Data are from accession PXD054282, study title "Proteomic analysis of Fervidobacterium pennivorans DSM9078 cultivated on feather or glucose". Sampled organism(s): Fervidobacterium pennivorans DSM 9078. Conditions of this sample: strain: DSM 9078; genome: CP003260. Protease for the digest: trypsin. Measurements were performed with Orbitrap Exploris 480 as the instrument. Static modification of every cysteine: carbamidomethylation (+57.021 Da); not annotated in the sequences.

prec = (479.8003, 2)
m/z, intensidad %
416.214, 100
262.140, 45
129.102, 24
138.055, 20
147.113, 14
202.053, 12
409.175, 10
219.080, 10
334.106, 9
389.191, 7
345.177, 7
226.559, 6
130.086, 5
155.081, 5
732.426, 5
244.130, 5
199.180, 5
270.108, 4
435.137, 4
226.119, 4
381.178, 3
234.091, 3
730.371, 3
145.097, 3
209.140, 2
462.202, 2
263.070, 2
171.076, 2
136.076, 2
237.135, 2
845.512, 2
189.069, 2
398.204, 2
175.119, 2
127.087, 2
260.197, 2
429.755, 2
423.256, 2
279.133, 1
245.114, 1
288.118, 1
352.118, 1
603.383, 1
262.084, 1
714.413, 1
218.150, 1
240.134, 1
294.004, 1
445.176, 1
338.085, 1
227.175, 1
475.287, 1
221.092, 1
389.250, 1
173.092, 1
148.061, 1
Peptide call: IIEKSQLK, fairly confident, 90%
Calculated monoisotopic mass: 957.5859 Da
Bonds covered: 6 of 7
Neutral mass: 957.586 Da
Stretches of unproven order: S5-Q6
Peak annotations: y1-H2O at 129.102 | y1-NH3 at 130.086 | y1 at 147.113 | a2 at 199.180 | b2 at 227.175 | y2 at 260.197 | y7²⁺ at 423.256 | y4 at 475.287 | y5 at 603.383 | y6-H2O at 714.413 | y6 at 732.426 | y7 at 845.512